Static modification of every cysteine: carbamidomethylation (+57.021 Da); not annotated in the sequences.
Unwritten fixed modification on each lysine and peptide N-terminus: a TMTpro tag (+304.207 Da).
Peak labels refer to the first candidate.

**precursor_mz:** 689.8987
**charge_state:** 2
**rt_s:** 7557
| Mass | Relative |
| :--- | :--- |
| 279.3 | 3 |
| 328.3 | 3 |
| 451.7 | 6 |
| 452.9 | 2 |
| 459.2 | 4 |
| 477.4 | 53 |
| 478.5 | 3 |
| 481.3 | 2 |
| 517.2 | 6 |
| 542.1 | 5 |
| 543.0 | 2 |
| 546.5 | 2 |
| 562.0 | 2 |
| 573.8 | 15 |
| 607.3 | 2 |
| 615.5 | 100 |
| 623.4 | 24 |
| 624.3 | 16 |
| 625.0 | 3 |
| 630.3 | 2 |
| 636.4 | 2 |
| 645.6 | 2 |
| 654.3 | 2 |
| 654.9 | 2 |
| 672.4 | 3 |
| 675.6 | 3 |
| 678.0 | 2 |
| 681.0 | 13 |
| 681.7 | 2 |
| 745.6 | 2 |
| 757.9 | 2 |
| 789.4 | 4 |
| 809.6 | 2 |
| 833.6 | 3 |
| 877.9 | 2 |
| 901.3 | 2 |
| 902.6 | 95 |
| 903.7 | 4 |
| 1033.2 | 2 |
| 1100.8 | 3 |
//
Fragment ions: y(2) +FL 279.3, y(4) +PT 477.4, y(7) +ENL 833.6, b(4) 675.6, b(5) +N 789.4, b(6) +L 902.6, b(8) +PT 1100.8, precursor-18^2+ 681.0, y(4) iso1 478.5, b(6) iso1 903.7
Top hit: AAVENLPTFL (confident, 99%)
Modifications: only the fixed ones; Formula: C58[13C]7H104N12[15N]2O18; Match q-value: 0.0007; From protein: Importin subunit beta-1 (Kpnb1, P70168); Position in protein: 28-37; Neutral mass: 1377.783 Da; Cleavage: one end was not made by the enzyme

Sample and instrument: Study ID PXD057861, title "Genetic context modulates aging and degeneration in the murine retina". Sample source (organism): Mus musculus. Enzyme used for proteolysis: trypsin. Data were collected with CID fragmentation on Orbitrap Eclipse. Fragments were measured at unit resolution, so match them within 0.5 m/z.